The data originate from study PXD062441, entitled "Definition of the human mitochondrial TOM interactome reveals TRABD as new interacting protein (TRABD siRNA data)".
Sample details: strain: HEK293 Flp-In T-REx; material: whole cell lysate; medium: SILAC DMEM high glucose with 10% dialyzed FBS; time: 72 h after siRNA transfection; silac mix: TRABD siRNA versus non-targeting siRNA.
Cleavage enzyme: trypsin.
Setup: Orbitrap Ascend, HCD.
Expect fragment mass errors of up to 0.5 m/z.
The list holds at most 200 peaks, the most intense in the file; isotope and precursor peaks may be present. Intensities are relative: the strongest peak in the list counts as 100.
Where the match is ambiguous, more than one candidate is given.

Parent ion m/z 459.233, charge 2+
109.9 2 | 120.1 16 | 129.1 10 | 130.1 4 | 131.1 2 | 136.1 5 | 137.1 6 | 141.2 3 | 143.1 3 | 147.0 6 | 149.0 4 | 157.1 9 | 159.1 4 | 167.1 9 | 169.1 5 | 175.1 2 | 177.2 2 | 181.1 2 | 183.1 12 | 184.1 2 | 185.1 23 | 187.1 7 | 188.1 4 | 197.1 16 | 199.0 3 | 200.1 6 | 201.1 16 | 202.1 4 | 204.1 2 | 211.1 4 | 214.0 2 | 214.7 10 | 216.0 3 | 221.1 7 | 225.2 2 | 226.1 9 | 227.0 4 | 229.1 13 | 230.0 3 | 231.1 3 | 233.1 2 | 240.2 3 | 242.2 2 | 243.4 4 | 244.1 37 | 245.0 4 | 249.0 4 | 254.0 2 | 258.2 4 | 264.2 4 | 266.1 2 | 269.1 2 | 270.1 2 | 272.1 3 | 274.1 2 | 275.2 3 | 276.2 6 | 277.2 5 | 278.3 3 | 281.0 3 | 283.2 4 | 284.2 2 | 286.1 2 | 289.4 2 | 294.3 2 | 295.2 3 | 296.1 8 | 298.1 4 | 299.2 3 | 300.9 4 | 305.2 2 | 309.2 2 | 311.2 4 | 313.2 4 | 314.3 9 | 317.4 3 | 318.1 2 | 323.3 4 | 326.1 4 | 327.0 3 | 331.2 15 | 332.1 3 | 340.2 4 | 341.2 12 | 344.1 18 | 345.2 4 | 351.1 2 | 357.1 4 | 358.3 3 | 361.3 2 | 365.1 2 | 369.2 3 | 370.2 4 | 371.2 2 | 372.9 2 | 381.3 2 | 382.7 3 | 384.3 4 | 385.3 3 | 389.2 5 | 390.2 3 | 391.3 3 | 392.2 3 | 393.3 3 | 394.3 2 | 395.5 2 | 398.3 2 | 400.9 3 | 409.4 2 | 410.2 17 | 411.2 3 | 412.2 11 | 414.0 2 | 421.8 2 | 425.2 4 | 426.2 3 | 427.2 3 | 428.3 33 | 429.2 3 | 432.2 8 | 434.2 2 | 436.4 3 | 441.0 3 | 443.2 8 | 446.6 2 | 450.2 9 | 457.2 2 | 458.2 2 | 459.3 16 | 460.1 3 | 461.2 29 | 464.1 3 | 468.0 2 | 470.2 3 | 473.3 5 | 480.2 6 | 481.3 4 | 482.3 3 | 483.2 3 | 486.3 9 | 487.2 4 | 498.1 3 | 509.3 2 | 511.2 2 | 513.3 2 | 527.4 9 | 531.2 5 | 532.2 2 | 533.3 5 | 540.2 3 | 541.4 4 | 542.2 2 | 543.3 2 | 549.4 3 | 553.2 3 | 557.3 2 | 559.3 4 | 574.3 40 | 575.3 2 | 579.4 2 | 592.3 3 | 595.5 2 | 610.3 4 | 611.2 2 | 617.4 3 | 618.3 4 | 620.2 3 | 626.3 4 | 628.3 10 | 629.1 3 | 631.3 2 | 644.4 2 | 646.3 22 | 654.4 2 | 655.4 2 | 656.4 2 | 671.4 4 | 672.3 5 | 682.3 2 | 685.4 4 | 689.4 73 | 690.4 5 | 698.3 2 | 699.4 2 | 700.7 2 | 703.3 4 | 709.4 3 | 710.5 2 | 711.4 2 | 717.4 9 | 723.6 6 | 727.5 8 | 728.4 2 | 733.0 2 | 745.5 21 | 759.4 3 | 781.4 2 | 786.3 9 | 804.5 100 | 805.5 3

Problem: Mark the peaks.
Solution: 185.1 y1+ +R(+10.01), 314.3 y2+ +E, 574.3 y4+ +IF, 689.4 y5+ +D, 804.5 y6+ +D, 229.1 b2+ +ID, 344.1 b3+ +D, 167.1 y1-H2O+, 211.1 b2-H2O+, 326.1 b3-H2O+, 201.1 a2+, 450.2 prec-H2O++, 120.1 immonium F, 575.3 y4+ iso1, 690.4 y5+ iso1, 805.5 y6+ iso1

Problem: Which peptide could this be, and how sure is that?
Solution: IDDIFER(+10.01) (99%)

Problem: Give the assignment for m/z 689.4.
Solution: The peak at m/z 689.4 is y5+: the last 5 residues (DIFER), charge 1+.

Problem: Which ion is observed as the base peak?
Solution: Ion: y6+. m/z: 804.5. Corresponds to the last 6 residues (DDIFER), charge 1+.

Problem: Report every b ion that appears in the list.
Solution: b2 and b3.